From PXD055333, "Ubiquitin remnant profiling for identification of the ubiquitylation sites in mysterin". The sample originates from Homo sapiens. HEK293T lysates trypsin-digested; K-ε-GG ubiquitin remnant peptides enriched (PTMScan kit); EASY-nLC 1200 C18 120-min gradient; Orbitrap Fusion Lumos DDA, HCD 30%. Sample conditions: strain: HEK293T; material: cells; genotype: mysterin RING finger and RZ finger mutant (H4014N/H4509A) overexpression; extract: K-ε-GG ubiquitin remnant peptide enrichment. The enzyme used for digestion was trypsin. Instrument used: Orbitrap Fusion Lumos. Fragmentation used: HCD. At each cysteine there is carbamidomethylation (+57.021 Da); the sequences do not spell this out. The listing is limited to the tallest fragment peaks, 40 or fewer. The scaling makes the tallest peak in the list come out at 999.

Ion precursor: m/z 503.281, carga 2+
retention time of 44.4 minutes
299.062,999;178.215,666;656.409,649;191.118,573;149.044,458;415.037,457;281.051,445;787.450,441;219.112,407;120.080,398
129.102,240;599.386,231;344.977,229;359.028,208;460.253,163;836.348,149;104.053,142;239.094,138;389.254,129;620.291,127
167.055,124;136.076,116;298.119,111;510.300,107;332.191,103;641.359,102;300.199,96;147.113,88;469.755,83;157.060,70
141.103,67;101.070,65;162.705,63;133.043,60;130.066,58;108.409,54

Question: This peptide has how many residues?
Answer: Residue count: 8.

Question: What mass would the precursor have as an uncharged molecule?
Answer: The value is 1004.547 Da, the product of (m/z − 1.00728) and 2.

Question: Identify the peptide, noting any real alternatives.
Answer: AFMGPLK[GG]K (confident, 99%)

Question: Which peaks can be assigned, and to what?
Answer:
147.113,y1+
389.254,y2+
599.386,y4+
300.199,y4++
656.409,y5+
787.450,y6+
219.112,b2+
129.102,y1-H2O+
191.118,a2+
510.300,int(GPLK[GG])
104.053,imm. M
120.080,imm. F

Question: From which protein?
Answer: Large ribosomal subunit protein uL3 (RPL3, P39023), residues 387 to 394.